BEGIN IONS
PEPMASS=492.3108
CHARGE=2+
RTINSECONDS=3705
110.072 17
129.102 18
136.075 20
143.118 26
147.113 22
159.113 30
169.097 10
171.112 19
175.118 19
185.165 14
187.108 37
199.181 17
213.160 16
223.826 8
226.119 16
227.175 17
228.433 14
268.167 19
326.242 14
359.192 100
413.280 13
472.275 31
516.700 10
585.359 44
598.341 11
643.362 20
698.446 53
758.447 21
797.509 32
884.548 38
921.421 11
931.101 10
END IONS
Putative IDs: {"VSVLLLPDK": "99%"}
Theoretical neutral mass: 982.6063 Da; Precursor mass error: +0.8 ppm; Intensity explained: 68%; Backbone bonds with an ion: 7 of 8; Protein match: Extended synaptotagmin-1 (Esyt1, Q9Z1X1); Residues: 994-1002; Species: Rattus norvegicus; Specificity: one end was not made by the enzyme; Order not fixed by the main ion series: P7-D8
Annotated peaks:
- 359.19: y_3
- 698.45: y_6
- 585.36: y_5
- 884.55: y_8
- 187.11: b_2
- 797.51: y_7
- 472.28: y_4
- 159.11: a_2
- 147.11: y_1
- 268.17: b_3-H2O
- 129.10: y_1-H2O
- 227.18: int(LL)
- 199.18: int(LL-CO)
- 213.16: int(VL)
- 326.24: int(VLL)
- 185.17: int(VL-CO)
- 169.10: b_2-H2O

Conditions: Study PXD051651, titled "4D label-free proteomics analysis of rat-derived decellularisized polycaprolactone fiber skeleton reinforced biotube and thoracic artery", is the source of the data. organism=Rattus norvegicus. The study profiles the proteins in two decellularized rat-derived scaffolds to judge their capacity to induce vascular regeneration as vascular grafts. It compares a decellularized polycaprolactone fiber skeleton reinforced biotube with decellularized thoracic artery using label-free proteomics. Conditions of this sample: material: decellularized polycaprolactone fiber reinforced biotube. Enzyme: trypsin. Measured on Orbitrap Fusion (HCD).